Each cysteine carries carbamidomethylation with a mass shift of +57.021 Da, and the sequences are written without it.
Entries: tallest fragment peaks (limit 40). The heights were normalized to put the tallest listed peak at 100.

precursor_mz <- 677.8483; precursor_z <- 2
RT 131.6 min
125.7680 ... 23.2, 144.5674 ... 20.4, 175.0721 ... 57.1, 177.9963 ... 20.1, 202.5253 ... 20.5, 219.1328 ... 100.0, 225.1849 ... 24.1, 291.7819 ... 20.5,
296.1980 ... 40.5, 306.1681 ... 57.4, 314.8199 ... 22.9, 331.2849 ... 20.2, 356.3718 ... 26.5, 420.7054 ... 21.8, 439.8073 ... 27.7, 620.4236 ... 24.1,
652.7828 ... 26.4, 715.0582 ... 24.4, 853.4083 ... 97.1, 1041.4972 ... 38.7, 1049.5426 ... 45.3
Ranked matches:
1. ISIFYNDPVSSL (confidence 0.85)
2. other (confidence 0.15)
Modifications: none
Chemical formula: C63H95N13O20
Theoretical neutral mass: 1353.6816 Da
Share of listed intensity explained: 57%
Source protein: ATP synthase subunit gamma, mitochondrial (ATP3, P38077)
Protein positions: 195-206
Measured neutral mass: 1353.682 Da
Termini: one end was not made by the enzyme
Order not fixed by the main ion series: I1-I3, F4-D7, P8-V9, S11-L12
Annotated peaks: y2 219.1328, b7 853.4083, y3 306.1681, internal SS 175.0721, b9 1049.5426, b3-H2O 296.1980, y9 1041.4972

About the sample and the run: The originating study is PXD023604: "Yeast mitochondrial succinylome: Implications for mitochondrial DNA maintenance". The sample under study is from Saccharomyces cerevisiae. The sample: material: mitochondria (mitoplasts); genotype: wild type; extract: anti-succinyllysine enrichment. Protease: trypsin. Instrument: LTQ Orbitrap Elite; fragmentation: HCD.